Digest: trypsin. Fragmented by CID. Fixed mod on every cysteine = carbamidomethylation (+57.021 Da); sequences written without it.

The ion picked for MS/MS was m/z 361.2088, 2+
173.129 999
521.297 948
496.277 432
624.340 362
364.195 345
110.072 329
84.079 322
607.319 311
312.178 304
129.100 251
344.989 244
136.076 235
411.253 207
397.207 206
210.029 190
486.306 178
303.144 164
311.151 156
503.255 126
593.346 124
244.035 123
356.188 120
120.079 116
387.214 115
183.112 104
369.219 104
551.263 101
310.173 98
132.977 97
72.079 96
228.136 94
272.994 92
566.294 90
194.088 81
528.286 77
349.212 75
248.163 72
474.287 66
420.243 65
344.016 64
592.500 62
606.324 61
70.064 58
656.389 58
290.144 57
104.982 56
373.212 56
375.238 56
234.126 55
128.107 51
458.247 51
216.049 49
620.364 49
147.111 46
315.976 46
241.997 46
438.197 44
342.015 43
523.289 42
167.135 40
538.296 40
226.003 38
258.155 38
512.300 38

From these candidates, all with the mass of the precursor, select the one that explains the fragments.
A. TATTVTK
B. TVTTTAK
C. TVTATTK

Answer: C
b and y ions with a match: 3 for A, 4 for B and 7 for C.

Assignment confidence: 0.99
Annotated peaks: y1 147.11 | y2 248.16 | y3 349.21 | y4 420.24 | y5 521.30 | y6 620.36 | b4 373.21 | b2-H2O 183.11 | a2 173.13 | imm(V) 72.08